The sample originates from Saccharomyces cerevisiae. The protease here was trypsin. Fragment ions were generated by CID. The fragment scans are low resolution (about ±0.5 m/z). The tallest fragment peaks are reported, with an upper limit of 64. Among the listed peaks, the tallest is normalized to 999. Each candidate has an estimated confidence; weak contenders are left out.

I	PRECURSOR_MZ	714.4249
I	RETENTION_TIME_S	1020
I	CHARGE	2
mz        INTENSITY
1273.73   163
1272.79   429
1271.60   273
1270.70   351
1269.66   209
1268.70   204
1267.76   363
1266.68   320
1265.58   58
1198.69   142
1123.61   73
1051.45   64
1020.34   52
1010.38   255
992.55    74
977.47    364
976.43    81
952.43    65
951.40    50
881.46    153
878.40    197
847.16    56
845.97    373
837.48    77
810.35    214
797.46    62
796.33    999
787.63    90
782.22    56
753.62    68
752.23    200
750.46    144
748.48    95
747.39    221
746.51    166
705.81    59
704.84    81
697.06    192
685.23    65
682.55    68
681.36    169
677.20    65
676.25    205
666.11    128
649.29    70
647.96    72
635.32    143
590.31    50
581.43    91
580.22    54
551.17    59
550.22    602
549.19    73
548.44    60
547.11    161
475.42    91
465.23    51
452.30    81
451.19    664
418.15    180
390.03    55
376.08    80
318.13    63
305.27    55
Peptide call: (itraq8)-LEEAMVK(itraq8)
Match confidence: 99%
Modifications: an iTRAQ 8-plex tag on the N-terminus and an iTRAQ 8-plex tag on K7
Molecular formula: C49[13C]14H110N14[15N]2O18S
Intensity explained: 36%
Cleavages seen: 6 of 6
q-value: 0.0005
Source protein: Eukaryotic translation initiation factor 3 subunit C (NIP1, P32497)
Residues: 787-793
Observed mass: 1426.835 Da
Peak annotations: 451.19 = y1, 550.22 = y2, 977.47 = b6, 1010.38 = y6, 747.39 = b4, 676.25 = b3, 752.23 = y4, 878.40 = b5, 418.15 = b1, 681.36 = y3, 547.11 = b2, 881.46 = y5, 748.48 = b4 M+1, 452.30 = y1 M+1, 992.55 = y6-H2O, 682.55 = y3 M+1, 677.20 = b3 M+1, 551.17 = y2 M+1